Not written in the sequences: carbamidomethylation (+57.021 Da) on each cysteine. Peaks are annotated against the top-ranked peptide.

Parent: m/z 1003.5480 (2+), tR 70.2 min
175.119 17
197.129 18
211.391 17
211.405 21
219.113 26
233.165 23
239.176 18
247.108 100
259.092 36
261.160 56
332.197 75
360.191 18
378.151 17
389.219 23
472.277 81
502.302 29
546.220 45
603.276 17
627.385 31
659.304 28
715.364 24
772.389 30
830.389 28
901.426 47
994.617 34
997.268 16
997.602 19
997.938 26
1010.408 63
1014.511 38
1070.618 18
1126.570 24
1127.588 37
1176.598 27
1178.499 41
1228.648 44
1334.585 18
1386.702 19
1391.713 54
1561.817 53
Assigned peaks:
472.277 → y4
332.197 → b3
261.160 → b2
1391.713 → y12
1561.817 → y14
901.426 → y8
1228.648 → y11
1014.511 → y9
1127.588 → y10
502.302 → b5
830.389 → y7
219.113 → internal-FA
715.364 → y6
389.219 → internal-FAIG
233.165 → a2
Proposed peptide: LFAIGLYTLLADQDPEVK
Estimated probability: 99%
Other candidates: none in contention
Elemental formula: C94H148N20O28
Monoisotopic mass: 2005.0772 Da
Mass error: +2.1 ppm
Intensity explained: 47%
Bond coverage: 12 of 17
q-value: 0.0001
From protein: Protein Thf1 (thf1, P73956)
Protein positions: 143-160
Order taken from the database: L1-F2, Q13-D14, P15-K18

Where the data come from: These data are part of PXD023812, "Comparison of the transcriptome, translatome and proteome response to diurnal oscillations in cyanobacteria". Sample organism: Synechocystis sp. PCC 6803 substr. GT-I. Recorded for this sample: strain: PCC 6803 substrain GT-I; material: cells; medium: BG-11; setting: turbidostat photobioreactor, artificial day-night light regime, 7% CO2. The protein sample was treated with trypsin for digestion. Mass spectrometer Q Exactive HF, fragmentation HCD.